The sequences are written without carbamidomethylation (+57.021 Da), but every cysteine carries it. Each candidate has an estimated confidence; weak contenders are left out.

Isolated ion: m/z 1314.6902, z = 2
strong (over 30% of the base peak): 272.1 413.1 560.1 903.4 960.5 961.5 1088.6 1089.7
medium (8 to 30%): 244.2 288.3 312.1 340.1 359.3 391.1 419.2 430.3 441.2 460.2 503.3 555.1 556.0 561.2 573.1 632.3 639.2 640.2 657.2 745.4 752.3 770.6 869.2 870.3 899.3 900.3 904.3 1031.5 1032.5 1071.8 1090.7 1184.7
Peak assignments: 503.3: y(4); 632.3: y(5); 745.4: y(6); 1071.8: y(9); 1184.7: y(10); 244.2: b(3); 460.2: b(5); 573.1: b(6); 900.3: b(9); 555.1: b(6)-H2O
ID: AGDESIVDLSDNDIINIVLEDLKK - 0.90
PTMs: none
Theoretical neutral mass: 2627.3542 Da
Matched intensity: 15%
Bond coverage: 9 of 23
Organism: Bacillus subtilis

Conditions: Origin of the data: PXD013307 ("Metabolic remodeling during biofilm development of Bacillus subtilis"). The sample analysed here came from Bacillus subtilis subsp. subtilis NCIB 3610 = ATCC 6051 = DSM 10. Sample conditions: strain: NCIB 3610; material: pellicle biofilm cells; time: 32 h. Peptides were generated by digestion with trypsin. Fragmentation: HCD. Fragment masses are of low resolution, good to about 0.5 m/z.